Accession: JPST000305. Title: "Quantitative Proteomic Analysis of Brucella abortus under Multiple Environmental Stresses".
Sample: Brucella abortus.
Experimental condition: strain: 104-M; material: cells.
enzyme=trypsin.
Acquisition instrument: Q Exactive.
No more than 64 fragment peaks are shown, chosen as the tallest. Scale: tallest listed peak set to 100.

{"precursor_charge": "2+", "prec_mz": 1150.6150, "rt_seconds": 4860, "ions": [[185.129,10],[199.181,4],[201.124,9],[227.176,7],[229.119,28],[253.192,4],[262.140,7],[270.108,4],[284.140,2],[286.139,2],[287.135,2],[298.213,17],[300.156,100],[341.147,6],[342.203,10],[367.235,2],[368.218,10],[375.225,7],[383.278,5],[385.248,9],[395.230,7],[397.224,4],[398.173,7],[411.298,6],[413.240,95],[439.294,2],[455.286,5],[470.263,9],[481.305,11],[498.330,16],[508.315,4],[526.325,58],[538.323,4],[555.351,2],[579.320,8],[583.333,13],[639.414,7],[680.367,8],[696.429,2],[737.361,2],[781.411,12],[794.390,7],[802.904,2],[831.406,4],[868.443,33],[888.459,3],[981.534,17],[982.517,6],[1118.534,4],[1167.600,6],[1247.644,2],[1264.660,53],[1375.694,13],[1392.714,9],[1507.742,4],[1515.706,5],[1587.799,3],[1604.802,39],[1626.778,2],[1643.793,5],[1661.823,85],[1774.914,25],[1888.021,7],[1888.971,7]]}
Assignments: 185.129 int. LA; 199.181 int. LL-CO; 201.124 a2; 227.176 int. LL; 229.119 b2; 262.140 y2; 270.108 int. GPD; 284.140 int. PW; 298.213 int. LAL; 300.156 b3; 341.147 int. PDQ; 375.225 y3; 385.248 a4; 395.230 b4-H2O; 397.224 int. PWL; 411.298 int. LALL; 413.240 b4; 498.330 a5; 508.315 b5-H2O; 526.325 b5; 579.320 y5; 639.414 b6; 680.367 y6; 696.429 b7; 737.361 int. PDQPWL; 781.411 y7; 794.390 y14-NH3(2+); 802.904 y14(2+); 868.443 y8; 981.534 y9; 1167.600 y10; 1247.644 y11-NH3; 1264.660 y11; 1375.694 y12-NH3; 1392.714 y12; 1507.742 y13; 1604.802 y14; 1661.823 y15; 1774.914 y16
Proposed sequence: DLALLIGPDQPWLSTTGFLDK
Confidence: 99%
Runners-up: none
Modifications: none; Chemical formula: C107H166N24O32; Calculated monoisotopic mass: 2299.2100 Da; Error: +2.4 ppm; Share of listed intensity explained: 84%; Cleavages seen: 17 of 20; Protein: Isocitrate dehydrogenase [NADP] (BruAb1_1204, Q57CU2); Protein positions: 373-393; Neutral mass: 2299.215 Da; Residues whose order the peaks leave open: D1-L2, G17-F18, D20-K21